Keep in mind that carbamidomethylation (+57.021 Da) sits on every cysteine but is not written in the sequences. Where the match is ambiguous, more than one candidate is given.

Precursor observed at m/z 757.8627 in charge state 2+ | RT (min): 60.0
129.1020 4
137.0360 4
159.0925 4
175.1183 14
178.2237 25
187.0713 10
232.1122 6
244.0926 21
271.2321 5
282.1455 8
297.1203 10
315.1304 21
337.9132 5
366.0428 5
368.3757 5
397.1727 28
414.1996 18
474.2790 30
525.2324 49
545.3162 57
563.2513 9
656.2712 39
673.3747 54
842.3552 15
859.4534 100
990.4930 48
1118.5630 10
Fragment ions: immonium W (159.0925), y1 (175.1183), int AD (187.0713), int DQ (244.0926), b3 (282.1455), int ADQ (315.1304), b4 (397.1727), int VADQ (414.1996), y3 (474.2790), b5 (525.2324), y4 (545.3162), b6 (656.2712), y5 (673.3747), b7 (842.3552), y6 (859.4534), y7 (990.4930), y8 (1118.5630)
First choice: [-17.0265]-QVADQMWQAGK[+114.0429]R (prob. 99%)
Calculated mass: 1513.7096 Da; Precursor error: +0.8 ppm; Share of listed intensity explained: 87%; Bonds covered: 8 of 11; Species: Homo sapiens; Residues the ladder does not order: Q1-A3, G10-K11

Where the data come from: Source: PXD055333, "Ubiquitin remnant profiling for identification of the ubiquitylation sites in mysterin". Sample organism: Homo sapiens. Experimental condition: strain: HEK293T; material: cells; genotype: mysterin wild type overexpression; extract: K-ε-GG ubiquitin remnant peptide enrichment. The digest was prepared with trypsin. The fragmentation method was HCD, and the measurements were made on Orbitrap Fusion Lumos.